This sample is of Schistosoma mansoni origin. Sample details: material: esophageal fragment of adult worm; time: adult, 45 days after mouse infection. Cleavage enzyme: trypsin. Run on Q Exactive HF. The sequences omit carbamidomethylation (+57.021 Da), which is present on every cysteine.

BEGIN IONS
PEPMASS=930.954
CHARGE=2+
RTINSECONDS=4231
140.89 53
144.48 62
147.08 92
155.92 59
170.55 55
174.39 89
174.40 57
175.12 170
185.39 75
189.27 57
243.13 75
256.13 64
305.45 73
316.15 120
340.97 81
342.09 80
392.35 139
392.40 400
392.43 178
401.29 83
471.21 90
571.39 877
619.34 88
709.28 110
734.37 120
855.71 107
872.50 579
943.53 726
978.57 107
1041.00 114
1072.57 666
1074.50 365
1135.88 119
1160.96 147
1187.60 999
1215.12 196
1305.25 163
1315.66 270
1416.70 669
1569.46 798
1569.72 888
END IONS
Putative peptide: SDIETQDEAWDGLLIR (0.99)
Modifications: none
Elemental formula: C80H125N21O30
Calculated monoisotopic mass: 1859.8901 Da
Share of listed intensity explained: 51%
Bond coverage: 10 of 15
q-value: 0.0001
Order taken from the database: S1-I3, W10-D11, G12-L13
Annotation:
y1: 175.12
y3: 401.29
y5: 571.39
y7: 872.50
y8: 943.53
y9: 1072.57
y10: 1187.60
y11: 1315.66
y12: 1416.70
b3: 316.15
internal IE: 243.13